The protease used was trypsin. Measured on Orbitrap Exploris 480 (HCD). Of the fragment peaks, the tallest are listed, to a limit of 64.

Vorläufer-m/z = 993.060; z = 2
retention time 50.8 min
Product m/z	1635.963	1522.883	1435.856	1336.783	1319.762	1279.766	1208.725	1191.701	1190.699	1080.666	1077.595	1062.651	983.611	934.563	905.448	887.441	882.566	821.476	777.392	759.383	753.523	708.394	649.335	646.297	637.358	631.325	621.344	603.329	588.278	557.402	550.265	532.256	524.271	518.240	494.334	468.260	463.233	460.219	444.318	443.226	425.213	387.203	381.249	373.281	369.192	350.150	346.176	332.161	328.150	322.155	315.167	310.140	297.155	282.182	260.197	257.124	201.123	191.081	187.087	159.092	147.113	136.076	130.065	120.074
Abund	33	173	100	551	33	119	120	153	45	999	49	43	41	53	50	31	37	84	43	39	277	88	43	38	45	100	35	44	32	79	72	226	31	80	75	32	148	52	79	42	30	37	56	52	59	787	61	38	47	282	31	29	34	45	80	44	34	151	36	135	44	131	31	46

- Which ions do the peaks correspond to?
  136.076 → imm Y
147.113 → y1
159.092 → imm W
201.123 → LS internal
257.124 → GAQ internal
260.197 → y2
297.155 → AQP internal
310.140 → PTE-18 internal
315.167 → SVGA internal
322.155 → a2
328.150 → PTE internal
350.150 → b2
369.192 → WLS-18 internal
373.281 → y3
381.249 → PVLA internal
387.203 → WLS internal
444.318 → y4
463.233 → b3
494.334 → PVLAI internal
524.271 → PTEPV internal
532.256 → b4-18
550.265 → b4
557.402 → y5
621.344 → a5
631.325 → b5-18
637.358 → PTEPVL internal
649.335 → b5
753.523 → y7
759.383 → b7-18
777.392 → b7
882.566 → y8
887.441 → b8-18
905.448 → b8
983.611 → y9
1062.651 → y10-18
1080.666 → y10
1191.701 → y11-17
1208.725 → y11
1279.766 → y12
1319.762 → y13-17
1336.783 → y13
1435.856 → y14
1522.883 → y15
1635.963 → y16

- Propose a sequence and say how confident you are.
  YWLSVGAQPTEPVLAILK
Confidence: almost certain, 99%